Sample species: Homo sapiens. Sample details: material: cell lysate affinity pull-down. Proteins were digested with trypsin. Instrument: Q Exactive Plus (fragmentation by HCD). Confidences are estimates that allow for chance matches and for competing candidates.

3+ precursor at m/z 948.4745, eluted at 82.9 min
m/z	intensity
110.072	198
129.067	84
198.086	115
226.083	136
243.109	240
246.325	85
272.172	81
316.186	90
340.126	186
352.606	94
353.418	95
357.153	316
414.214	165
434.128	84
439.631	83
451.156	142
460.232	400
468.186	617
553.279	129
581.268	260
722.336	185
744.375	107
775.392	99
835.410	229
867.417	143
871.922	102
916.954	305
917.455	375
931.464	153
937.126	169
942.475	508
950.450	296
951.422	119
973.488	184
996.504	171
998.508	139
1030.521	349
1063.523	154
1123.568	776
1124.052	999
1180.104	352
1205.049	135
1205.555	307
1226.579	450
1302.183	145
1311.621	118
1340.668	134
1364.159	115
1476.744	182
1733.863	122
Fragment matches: 272.172 [y2+] | 460.232 [y4+] | 722.336 [y6+] | 835.410 [y7+] | 950.450 [y8+] | 1063.523 [y9+] | 1226.579 [y10+] | 1476.744 [y12+] | 1733.863 [y14+] | 867.417 [y14++] | 916.954 [y15++] | 973.488 [y16++] | 1030.521 [y17++] | 1123.568 [y18++] | 1180.104 [y19++] | 243.109 [b2+] | 357.153 [b3+] | 226.083 [b2-NH3+] | 340.126 [b3-NH3+] | 468.186 [b4-NH3+] | 581.268 [b5-NH3+] | 942.475 [precursor-H2O+++] | 414.214 [internal IWN] | 110.072 [imm. H] | 917.455 [y15++ iso1]
Best candidate: QNNQIWNIVQEHLYIDIFDGMPR, probability 0.90
Elemental formula: C128H191N35O37S; Monoisotopic mass: 2842.3861 Da; Matched intensity: 64%; Cleavages seen: 16 of 22; Protein match: Transcription initiation factor TFIID subunit 5 (TAF5, Q15542)